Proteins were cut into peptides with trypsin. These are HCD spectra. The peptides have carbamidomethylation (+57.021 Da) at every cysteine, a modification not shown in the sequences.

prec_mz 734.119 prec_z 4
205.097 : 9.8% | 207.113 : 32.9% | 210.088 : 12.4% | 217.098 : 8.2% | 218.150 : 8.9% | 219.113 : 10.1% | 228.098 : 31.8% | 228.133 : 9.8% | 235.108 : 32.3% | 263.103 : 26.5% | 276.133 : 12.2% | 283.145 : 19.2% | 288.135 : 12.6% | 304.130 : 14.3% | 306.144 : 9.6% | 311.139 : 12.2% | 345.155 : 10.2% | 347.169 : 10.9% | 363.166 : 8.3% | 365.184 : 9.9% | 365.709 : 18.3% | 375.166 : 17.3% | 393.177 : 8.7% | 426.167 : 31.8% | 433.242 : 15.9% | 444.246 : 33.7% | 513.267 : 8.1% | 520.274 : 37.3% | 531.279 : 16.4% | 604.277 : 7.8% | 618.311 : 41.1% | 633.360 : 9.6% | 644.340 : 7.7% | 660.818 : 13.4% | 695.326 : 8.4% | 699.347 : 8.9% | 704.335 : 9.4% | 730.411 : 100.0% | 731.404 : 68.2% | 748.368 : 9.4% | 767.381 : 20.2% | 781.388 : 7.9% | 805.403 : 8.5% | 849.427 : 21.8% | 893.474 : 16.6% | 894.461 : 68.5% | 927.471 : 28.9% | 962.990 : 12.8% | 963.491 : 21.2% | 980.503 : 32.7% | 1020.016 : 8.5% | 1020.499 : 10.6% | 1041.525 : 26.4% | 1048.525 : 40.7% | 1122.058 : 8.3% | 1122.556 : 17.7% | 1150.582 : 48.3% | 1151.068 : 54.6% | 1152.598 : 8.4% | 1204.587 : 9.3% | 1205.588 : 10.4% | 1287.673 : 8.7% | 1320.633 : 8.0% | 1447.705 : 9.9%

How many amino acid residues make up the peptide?
29 residues long.

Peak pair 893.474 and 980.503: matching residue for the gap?
Subtraction gives 87.029, which matches the residue mass of serine (S) (87.032).

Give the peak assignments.
218.150 is y2+ +AK, 433.242 is y4+ +SQ, 520.274 is y5+ +S, 633.360 is y6+ +I, 730.411 is y7+ +P, 365.709 is y7++, 893.474 is y8+ +Y, 980.503 is y9+ +S, 1287.673 is y12+ +HGL, 644.340 is y12++, 1447.705 is y13+ +C, 849.427 is y15++ +HL, 927.471 is y17++ +GV, 962.990 is y18++ +A, 1020.016 is y19++ +N, 1048.525 is y20++ +G, 699.347 is y20+++, 1122.058 is y21++ +F, 748.368 is y21+++, 767.381 is y22+++ +G, 393.177 is b4+, 805.403 is b24+++, 228.098 is b3-H2O+, 375.166 is b4-H2O+, 365.184 is a4+, 205.097 is int GF, 207.113 is int SF-CO, 217.098 is int SF-H2O, 219.113 is int FA, 228.133 is int GIG, 235.108 is int SF, 276.133 is int FAG, 288.135 is int SFA-H2O, 306.144 is int SFA, 363.166 is int SFAG, 513.267 is int PISSQ, 963.491 is y18++ isotope, 1122.556 is y21++ isotope

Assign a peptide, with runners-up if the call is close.
ASSFAGIGFGNAGVHLCHGLSYPISSQAK 99%

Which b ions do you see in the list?
b4 and b24.

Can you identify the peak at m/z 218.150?
At m/z 218.150: y2+, corresponding to the last 2 residues (AK), charge 1+.

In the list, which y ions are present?
y2, y4, y5, y6, y7, y8, y9, y12, y13, y15, y17, y18, y19, y20, y21 and y22.

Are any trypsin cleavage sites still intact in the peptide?
No missed cleavages.